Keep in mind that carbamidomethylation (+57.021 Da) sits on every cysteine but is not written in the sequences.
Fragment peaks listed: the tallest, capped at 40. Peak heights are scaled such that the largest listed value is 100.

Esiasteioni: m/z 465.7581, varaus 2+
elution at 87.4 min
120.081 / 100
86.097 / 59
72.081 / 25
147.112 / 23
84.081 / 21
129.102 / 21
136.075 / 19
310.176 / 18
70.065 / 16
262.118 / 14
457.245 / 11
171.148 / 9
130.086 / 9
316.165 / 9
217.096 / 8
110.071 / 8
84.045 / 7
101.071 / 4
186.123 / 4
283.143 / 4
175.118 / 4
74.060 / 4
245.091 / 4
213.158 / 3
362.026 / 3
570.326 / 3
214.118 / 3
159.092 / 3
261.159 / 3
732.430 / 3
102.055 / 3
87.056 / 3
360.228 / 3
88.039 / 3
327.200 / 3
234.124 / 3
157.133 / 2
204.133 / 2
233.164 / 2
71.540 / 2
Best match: FNVIFYK 50%; else FNIVFYK 45%
More than one sequence is compatible with the scan.
Precursor neutral mass: 929.502 Da
Fragment assignments, assuming the first:
120.081 / 100 <imm F>
86.097 / 59 <imm L/I>
72.081 / 25 <imm V>
147.112 / 23 <y_1>
84.081 / 21 <imm K-NH3>
129.102 / 21 <y_1-H2O>
136.075 / 19 <imm Y>
310.176 / 18 <y_2>
70.065 / 16 <?>
262.118 / 14 <b_2>
457.245 / 11 <y_3>
171.148 / 9 <?>
130.086 / 9 <y_1-NH3>
316.165 / 9 <?>
217.096 / 8 <?>
110.071 / 8 <?>
84.045 / 7 <?>
101.071 / 4 <?>
186.123 / 4 <int NV-CO>
283.143 / 4 <?>
175.118 / 4 <?>
74.060 / 4 <?>
245.091 / 4 <b_2-NH3>
213.158 / 3 <int VI>
362.026 / 3 <?>
570.326 / 3 <y_4>
214.118 / 3 <int NV>
159.092 / 3 <?>
261.159 / 3 <int IF>
732.430 / 3 <?>
102.055 / 3 <?>
87.056 / 3 <imm N>
360.228 / 3 <int VIF>
88.039 / 3 <?>
327.200 / 3 <int NVI>
234.124 / 3 <a_2>
157.133 / 2 <?>
204.133 / 2 <?>
233.164 / 2 <int IF-CO>
71.540 / 2 <?>

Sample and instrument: This sample is of Mytilus edulis origin. Sample conditions: material: digestive gland mitochondria; extract: phosphoprotein enrichment; treatment: hypoxia-reoxygenation (10 min anoxia, 15 min reoxygenation). Protease used: trypsin. Acquired on Q Exactive.